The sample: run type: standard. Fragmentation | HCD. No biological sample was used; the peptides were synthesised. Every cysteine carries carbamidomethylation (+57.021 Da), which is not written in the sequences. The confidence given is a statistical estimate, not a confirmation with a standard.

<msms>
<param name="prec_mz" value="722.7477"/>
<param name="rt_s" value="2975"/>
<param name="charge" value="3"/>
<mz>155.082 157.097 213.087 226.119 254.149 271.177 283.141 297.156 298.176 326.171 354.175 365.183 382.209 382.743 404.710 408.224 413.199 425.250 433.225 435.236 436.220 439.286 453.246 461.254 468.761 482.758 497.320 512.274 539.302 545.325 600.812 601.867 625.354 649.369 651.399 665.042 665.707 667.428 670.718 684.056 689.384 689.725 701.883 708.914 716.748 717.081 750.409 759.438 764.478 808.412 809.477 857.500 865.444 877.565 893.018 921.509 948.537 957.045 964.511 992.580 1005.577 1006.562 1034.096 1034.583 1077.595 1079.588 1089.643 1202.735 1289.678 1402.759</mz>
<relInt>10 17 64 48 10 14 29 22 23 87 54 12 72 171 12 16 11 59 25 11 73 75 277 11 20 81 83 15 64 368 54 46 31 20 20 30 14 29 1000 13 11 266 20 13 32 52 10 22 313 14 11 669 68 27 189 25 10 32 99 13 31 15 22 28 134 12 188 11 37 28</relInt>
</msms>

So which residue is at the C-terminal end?
Residue: lysine (K).

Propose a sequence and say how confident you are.
VGPQAPVTDVLPDLPGIPRPK
Confidence: very strong, 99%
Other candidates: none in contention

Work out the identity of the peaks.
y4 = 497.320 | y6 = 667.428 | y7 = 764.478 | y7²⁺ = 382.743 | y8 = 877.565 | y8²⁺ = 439.286 | y10 = 1089.643 | y10²⁺ = 545.325 | y11 = 1202.735 | y11²⁺ = 601.867 | y12²⁺ = 651.399 | y13²⁺ = 708.914 | y14²⁺ = 759.438 | y16²⁺ = 857.500 | y17²⁺ = 893.018 | y18²⁺ = 957.045 | y19²⁺ = 1005.577 | y19³⁺ = 670.718 | y20³⁺ = 689.725 | b2 = 157.097 | b3 = 254.149 | b4 = 382.209 | b5 = 453.246 | b7 = 649.369 | b8 = 750.409 | b9 = 865.444 | b10 = 964.511 | b11 = 1077.595 | b13 = 1289.678 | b14 = 1402.759 | y18-NH3²⁺ = 948.537 | b4-NH3 = 365.183 | b5-H2O = 435.236 | b5-NH3 = 436.220 | a5 = 425.250 | p-H2O³⁺ = 716.748 | int(GP) = 155.082 | int(PD) = 213.087 | int(PQ) = 226.119 | int(GPQ) = 283.141 | int(PQA) = 297.156 | int(PVT) = 298.176 | int(LPD) = 326.171 | int(GPQA) = 354.175 | int(PVTDV) = 512.274 | int(PVTDVL) = 625.354 | p-H2O³⁺ M+1 = 717.081